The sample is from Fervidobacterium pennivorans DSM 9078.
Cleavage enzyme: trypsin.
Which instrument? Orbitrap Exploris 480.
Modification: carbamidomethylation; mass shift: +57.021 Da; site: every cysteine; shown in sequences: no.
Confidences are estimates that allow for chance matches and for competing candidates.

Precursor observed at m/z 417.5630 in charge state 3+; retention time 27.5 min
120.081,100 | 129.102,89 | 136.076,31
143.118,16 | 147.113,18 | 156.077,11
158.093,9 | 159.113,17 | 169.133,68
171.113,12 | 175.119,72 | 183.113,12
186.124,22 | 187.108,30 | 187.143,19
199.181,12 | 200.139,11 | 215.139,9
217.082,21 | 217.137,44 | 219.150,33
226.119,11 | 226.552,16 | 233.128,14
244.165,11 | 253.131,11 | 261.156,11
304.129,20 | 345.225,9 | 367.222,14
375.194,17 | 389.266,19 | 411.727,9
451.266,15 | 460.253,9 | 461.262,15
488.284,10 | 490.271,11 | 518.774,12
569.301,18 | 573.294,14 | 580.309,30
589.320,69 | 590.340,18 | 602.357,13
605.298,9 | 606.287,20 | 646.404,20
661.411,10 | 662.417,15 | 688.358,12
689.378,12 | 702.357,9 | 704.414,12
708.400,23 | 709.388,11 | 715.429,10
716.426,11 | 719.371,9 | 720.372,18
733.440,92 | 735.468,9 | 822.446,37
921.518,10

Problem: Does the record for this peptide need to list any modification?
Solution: No reportable modification.

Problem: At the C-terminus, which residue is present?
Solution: The residue is arginine (R).

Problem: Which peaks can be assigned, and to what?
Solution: 136.08 (imm Y); 158.09 (y1-NH3); 175.12 (y1); 187.14 (a2); 215.14 (b2); 411.73 (y6^2); 451.27 (y3); 461.26 (y7^2); 518.77 (y8^2); 569.30 (y9^2); 580.31 (y4); 708.40 (y5); 822.45 (y6); 921.52 (y7)

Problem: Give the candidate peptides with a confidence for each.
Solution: ITDVNKEYLR
Estimated probability: 99%

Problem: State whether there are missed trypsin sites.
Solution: 1 found, after K6.